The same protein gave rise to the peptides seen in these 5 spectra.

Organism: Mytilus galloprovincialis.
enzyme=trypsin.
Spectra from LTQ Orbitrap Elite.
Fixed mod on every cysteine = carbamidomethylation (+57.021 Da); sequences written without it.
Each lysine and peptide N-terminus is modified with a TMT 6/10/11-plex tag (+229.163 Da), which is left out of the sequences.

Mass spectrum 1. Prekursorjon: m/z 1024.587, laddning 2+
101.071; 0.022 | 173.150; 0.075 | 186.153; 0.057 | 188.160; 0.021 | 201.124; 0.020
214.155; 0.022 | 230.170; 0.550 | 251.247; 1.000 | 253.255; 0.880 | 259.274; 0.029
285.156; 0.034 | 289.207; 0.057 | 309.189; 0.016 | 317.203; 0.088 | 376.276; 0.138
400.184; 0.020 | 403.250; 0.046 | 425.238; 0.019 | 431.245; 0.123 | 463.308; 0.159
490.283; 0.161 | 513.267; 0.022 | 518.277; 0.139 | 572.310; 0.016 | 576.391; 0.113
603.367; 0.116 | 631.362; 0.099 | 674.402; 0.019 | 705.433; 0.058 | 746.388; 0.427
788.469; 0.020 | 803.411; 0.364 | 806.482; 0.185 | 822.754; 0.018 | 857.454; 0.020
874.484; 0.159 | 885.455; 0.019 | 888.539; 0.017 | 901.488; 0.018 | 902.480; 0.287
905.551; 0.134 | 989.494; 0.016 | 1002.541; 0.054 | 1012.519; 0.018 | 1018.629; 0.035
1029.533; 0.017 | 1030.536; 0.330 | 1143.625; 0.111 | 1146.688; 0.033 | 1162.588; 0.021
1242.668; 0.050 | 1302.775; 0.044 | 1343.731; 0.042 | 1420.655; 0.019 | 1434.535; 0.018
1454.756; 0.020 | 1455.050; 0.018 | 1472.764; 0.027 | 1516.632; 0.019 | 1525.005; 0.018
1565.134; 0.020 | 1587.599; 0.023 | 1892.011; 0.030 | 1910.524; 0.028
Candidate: SNSLDGVQIVTELSK, 99%
What each peak is:
376.276  y1
463.308  y2
576.391  y3
705.433  y4
806.482  y5
905.551  y6
1018.629  y7
1146.688  y8
1302.775  y10
317.203  b1
431.245  b2
518.277  b3
631.362  b4
746.388  b5
803.411  b6
902.480  b7
1030.536  b8
1143.625  b9
1343.731  b11
1472.764  b12
788.469  y5-H2O
885.455  b7-NH3
1012.519  b8-H2O
1454.756  b12-H2O
289.207  a1
403.250  a2
490.283  a3
603.367  a4
874.484  a7
1002.541  a8
201.124  internal-SL
285.156  internal-GVQ
400.184  internal-DGVQ
101.071  imm. Q
230.170  tag ion

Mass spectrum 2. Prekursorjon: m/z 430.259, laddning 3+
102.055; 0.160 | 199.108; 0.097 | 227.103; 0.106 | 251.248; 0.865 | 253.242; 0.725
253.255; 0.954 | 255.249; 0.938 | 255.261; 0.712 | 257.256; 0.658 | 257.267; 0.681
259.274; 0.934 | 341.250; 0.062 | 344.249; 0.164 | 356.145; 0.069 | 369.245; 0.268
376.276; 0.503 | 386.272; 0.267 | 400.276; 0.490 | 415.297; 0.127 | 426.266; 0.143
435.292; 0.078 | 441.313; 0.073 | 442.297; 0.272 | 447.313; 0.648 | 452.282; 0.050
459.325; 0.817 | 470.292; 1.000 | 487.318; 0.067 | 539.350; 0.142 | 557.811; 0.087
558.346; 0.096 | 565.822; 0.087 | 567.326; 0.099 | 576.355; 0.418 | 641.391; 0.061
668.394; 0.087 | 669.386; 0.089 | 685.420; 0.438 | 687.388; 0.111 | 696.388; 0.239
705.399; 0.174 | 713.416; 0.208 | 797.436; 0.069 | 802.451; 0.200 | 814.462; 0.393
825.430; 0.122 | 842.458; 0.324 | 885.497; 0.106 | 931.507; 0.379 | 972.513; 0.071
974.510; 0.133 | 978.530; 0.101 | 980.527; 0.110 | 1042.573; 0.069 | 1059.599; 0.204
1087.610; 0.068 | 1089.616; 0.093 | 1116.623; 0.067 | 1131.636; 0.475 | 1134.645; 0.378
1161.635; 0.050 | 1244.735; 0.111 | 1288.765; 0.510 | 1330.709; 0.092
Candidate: RTPEEAK, 99%
What each peak is:
376.276  y1
447.313  y2
576.355  y3
705.399  y4
802.451  y5
386.272  b1
487.318  b2
713.416  b4
842.458  b5
558.346  y3-H2O
687.388  y4-H2O
470.292  b2-NH3
696.388  b4-NH3
825.430  b5-NH3
459.325  a2
685.420  a4
814.462  a5
1288.765  prec
356.145  internal-PEE
102.055  imm. E

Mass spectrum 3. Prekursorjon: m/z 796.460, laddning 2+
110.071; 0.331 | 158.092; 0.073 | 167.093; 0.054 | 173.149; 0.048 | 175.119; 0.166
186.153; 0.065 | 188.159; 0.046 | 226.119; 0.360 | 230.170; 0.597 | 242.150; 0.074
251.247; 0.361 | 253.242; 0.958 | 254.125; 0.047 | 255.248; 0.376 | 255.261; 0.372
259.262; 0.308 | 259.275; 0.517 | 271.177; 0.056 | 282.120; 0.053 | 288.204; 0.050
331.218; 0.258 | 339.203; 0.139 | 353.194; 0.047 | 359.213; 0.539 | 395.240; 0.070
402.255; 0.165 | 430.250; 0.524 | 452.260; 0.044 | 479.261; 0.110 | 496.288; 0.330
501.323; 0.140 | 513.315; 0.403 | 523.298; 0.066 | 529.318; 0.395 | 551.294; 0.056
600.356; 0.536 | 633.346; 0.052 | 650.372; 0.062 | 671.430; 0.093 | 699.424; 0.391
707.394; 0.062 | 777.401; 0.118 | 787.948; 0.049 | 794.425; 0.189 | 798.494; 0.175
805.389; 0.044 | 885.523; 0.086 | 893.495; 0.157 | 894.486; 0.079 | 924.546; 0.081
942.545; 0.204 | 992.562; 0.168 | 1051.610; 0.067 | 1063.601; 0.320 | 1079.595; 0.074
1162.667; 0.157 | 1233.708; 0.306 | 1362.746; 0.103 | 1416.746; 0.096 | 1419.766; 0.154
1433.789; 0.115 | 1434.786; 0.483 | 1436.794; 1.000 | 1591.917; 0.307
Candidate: EAVAVVSGHPQIR, 99%
What each peak is:
175.119  y1
288.204  y2
513.315  y4
650.372  y5
707.394  y6
794.425  y7
893.495  y8
992.562  y9
1063.601  y10
1162.667  y11
1233.708  y12
359.213  b1
430.250  b2
529.318  b3
600.356  b4
699.424  b5
798.494  b6
885.523  b7
942.545  b8
1079.595  b9
158.092  y1-NH3
271.177  y2-NH3
496.288  y4-NH3
633.346  y5-NH3
777.401  y7-NH3
523.298  y10-H2O 2+
331.218  a1
402.255  a2
501.323  a3
671.430  a5
1051.610  a9
787.948  prec-NH3 2+
1591.917  prec
226.119  internal-PQ
242.150  internal-QI
282.120  internal-SGH
339.203  internal-PQI
110.071  imm. H
230.170  tag ion

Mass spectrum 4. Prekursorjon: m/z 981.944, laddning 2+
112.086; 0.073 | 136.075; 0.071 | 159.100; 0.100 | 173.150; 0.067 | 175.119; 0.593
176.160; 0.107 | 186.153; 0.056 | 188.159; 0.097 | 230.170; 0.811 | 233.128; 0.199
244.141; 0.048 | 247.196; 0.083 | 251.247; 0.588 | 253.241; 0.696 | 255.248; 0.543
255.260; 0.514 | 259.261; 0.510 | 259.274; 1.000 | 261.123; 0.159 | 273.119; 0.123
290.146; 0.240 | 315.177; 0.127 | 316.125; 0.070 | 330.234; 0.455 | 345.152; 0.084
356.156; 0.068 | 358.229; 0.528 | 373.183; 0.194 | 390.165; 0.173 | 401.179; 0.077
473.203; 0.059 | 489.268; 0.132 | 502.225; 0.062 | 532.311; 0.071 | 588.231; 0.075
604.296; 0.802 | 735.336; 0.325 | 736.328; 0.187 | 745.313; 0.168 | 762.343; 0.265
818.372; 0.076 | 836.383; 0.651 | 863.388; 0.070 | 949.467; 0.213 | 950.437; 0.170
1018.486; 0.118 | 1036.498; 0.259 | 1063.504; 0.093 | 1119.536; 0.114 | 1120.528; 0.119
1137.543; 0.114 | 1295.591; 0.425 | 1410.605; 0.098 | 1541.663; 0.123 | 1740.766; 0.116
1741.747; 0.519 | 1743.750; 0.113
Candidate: QMDMTLSTPYEM(ox)DR, 99%
What each peak is:
175.119  y1
290.146  y2
358.229  b1
489.268  b2
604.296  b3
735.336  b4
836.383  b5
949.467  b6
1036.498  b7
1137.543  b8
273.119  y2-NH3
373.183  y3-CH4SO
502.225  y4-CH4SO
762.343  y6-CH4SO
863.388  y7-CH4SO
1063.504  y9-CH4SO
1295.591  y11-CH4SO
1541.663  y13-CH4SO
818.372  b5-H2O
1018.486  b7-H2O
1119.536  b8-H2O
1120.528  b8-NH3
330.234  a1
390.165  internal-PYE
112.086  imm. R-NH3
136.075  imm. Y
230.170  tag ion

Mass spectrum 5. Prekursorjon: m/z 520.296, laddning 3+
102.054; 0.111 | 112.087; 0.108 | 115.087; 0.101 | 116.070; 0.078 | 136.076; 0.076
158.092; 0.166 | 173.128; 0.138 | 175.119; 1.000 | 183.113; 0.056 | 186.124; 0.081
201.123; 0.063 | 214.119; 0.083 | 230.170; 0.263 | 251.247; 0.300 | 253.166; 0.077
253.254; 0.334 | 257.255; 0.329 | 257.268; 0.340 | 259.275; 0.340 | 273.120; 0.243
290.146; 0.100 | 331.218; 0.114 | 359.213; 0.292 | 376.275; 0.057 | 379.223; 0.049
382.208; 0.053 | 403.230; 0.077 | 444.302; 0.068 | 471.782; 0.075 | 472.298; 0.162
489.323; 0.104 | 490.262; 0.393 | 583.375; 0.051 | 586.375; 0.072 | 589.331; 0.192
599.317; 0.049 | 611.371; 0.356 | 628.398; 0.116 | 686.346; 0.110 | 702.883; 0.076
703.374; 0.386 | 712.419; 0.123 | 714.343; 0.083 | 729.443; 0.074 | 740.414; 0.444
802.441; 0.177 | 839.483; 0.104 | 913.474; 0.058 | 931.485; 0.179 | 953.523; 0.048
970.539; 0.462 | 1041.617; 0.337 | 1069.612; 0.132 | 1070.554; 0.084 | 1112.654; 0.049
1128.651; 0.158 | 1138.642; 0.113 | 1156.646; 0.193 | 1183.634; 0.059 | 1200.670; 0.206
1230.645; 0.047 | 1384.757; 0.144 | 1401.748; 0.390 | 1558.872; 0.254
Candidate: ELREVNVSIDR, 99%
What each peak is:
175.119  y1
290.146  y2
403.230  y3
490.262  y4
589.331  y5
703.374  y6
802.441  y7
931.485  y8
1200.670  y10
359.213  b1
472.298  b2
628.398  b3
379.223  b4 2+
1069.612  b7
1156.646  b8
1384.757  b10
158.092  y1-NH3
273.120  y2-NH3
686.346  y6-NH3
913.474  y8-H2O
1070.554  y9-NH3
1183.634  y10-NH3
611.371  b3-NH3
740.414  b4-NH3
839.483  b5-NH3
953.523  b6-NH3
1138.642  b8-H2O
331.218  a1
444.302  a2
1128.651  a8
1558.872  prec
173.128  internal-SI-CO
183.113  internal-SI-H2O
186.124  internal-VN-CO
201.123  internal-SI
214.119  internal-VN
102.054  imm. E
112.087  imm. R-NH3
230.170  tag ion

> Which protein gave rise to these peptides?
Vitellogenin (MGAL_10B083961, A0A8B6F3S5).